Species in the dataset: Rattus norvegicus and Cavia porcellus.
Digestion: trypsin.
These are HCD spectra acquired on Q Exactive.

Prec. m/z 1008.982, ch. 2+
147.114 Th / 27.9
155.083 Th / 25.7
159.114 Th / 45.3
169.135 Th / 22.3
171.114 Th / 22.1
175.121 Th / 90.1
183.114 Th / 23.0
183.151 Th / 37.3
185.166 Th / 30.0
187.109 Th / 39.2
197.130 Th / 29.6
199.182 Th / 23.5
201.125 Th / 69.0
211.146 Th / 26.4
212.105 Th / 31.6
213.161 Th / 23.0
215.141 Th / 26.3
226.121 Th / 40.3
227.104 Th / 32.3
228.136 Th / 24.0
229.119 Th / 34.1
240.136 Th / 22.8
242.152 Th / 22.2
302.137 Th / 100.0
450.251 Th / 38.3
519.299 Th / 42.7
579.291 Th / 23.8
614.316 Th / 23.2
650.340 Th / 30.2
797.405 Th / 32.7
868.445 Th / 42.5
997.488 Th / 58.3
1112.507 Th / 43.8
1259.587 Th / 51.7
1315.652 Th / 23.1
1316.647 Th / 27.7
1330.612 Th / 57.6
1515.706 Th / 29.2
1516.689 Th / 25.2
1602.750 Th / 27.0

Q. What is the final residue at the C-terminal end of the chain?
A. Arginine, R.

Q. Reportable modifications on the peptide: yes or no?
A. No.

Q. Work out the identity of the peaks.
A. 175.121: y1 | 450.251: y3 | 579.291: y4 | 650.340: y5 | 797.405: y6 | 868.445: y7 | 997.488: y8 | 1112.507: y9 | 1259.587: y10 | 1330.612: y11 | 1515.706: y13 | 1602.750: y14 | 187.109: b2 | 302.137: b3 | 159.114: a2 | 183.114: int(LS-H2O) | 201.125: int(LS) | 229.119: int(DL)

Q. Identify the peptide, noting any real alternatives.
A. SVDLSGQAFDEAFAEFQR
Assignment confidence: confident
Other possibilities: none